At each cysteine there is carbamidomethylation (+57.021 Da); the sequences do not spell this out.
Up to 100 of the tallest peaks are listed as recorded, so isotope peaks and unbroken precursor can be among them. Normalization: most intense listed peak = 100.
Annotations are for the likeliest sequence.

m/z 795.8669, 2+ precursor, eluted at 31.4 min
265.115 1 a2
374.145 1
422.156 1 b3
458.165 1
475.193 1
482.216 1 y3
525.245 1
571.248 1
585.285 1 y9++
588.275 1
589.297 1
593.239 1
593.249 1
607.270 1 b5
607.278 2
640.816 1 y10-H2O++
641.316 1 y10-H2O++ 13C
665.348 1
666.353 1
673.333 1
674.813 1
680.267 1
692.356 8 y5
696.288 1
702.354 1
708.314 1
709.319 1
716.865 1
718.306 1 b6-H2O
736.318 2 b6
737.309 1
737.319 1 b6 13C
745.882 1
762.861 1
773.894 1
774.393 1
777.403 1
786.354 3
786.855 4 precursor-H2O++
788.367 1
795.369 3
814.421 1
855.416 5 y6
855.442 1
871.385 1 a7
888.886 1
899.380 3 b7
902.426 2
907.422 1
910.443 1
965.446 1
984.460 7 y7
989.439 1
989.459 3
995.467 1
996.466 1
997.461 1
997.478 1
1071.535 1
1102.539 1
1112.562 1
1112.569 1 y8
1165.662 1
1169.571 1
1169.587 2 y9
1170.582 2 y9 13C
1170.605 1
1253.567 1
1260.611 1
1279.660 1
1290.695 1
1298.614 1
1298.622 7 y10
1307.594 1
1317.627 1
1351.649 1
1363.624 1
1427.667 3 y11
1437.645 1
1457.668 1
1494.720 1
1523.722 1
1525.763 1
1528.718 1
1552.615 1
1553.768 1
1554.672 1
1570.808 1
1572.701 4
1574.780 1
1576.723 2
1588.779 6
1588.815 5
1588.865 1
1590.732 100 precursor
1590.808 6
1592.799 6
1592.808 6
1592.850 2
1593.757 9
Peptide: YEEGKEYPIFCR
Probability: 0.99
Theoretical neutral mass: 1589.7184 Da | Precursor mass error: +0.5 ppm | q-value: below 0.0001 | Precursor neutral mass: 1589.719 Da

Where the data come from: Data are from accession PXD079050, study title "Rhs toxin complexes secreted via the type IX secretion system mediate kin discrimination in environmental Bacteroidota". The sample derives from Chryseobacterium nematophagum. Proteins were digested with trypsin. The spectra were recorded on timsTOF HT.